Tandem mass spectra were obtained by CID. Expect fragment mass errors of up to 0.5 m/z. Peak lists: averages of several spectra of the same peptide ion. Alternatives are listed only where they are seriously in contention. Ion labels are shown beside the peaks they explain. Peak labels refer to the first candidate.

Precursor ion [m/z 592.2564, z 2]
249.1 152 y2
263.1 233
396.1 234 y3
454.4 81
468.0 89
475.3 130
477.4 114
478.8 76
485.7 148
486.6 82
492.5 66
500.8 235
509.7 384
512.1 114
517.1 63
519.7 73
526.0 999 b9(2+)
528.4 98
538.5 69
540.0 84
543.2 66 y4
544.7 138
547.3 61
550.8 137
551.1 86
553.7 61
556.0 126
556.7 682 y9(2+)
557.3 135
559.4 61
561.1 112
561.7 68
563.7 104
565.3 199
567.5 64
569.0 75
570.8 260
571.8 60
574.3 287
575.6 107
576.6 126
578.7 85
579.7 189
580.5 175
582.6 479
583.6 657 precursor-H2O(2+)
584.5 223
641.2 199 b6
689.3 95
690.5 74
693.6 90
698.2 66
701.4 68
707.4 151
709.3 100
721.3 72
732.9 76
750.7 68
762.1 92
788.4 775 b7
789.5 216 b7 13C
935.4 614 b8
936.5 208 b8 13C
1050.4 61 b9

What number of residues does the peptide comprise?
Residue count: 10.

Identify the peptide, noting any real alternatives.
AFHEVGFFDD, confident, 99%

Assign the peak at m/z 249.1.
For m/z 249.1, the assignment is y2: the last 2 residues (DD), charge 1+.